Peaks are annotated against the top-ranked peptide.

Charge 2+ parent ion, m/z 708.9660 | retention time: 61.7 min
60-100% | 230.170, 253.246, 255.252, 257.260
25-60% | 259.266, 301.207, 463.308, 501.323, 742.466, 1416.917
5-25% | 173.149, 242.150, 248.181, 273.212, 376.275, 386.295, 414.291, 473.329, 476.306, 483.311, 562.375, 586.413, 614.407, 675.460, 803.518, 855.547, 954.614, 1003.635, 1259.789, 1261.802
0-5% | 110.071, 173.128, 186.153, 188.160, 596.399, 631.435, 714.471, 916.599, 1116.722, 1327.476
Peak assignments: 376.28 -> y1 +K(tmt), 463.31 -> y2 +S, 562.38 -> y3 +V, 675.46 -> y4 +L, 803.52 -> y5 +Q, 916.60 -> y6 +L, 1003.64 -> y7 +S, 1116.72 -> y8 +L, 301.21 -> b1 +(tmt)-A, 414.29 -> b2 +L, 501.32 -> b3 +S, 614.41 -> b4 +L, 742.47 -> b5 +Q, 855.55 -> b6 +L, 954.61 -> b7 +V, 483.31 -> b3-H2O, 596.40 -> b4-H2O, 273.21 -> a1, 386.30 -> a2, 473.33 -> a3, 586.41 -> a4, 714.47 -> a5, 1416.92 -> precursor, 230.17 -> cleaved tag
Rank 1: (tmt)-ALSLQLVSK(tmt)
Confidence: secure
Mods: a TMT 6/10/11-plex tag on the N-terminus and a TMT 6/10/11-plex tag on K9; Elemental formula: C59[13C]8H119N13[15N]2O17; Precursor mass error: +4.0 ppm; Intensity explained: 53%; Bond coverage: 8 of 8; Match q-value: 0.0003; Taxon: Pisum sativum; Neutral mass: 1415.917 Da; Order taken from the database: none

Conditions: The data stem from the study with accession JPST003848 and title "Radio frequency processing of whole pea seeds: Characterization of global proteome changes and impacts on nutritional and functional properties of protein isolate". Sample species: Lathyrus oleraceus subsp. oleraceus. Sample conditions: material: seed protein isolate. Proteins were cut into peptides with trypsin. MS/MS acquired on Q Exactive.